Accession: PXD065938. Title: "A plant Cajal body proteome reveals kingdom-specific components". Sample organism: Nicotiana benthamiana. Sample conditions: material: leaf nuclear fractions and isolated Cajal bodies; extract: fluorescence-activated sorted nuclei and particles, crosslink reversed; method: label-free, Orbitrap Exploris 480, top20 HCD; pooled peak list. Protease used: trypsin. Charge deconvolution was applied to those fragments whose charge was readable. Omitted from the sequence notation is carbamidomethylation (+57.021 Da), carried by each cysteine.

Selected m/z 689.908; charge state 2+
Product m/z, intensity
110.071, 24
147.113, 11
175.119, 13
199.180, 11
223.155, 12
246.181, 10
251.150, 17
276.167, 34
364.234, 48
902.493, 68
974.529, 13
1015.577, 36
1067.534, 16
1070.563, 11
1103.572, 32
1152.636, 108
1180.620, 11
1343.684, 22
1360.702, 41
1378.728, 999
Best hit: LIHISQAALGEVK
Certainty: fairly high, 90%
Monoisotopic mass: 1377.7980 Da
Matched intensity: 21%
Bonds covered: 5 of 12
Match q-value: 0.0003
Neutral mass: 1377.801 Da
Order not fixed by the main ion series: S5-E11
Fragment ions: imm(H) (110.071); y1 (147.113); a2 (199.180); y2 (246.181); b3 (364.234); y9 (902.493); y10 (1015.577); y11 (1152.636)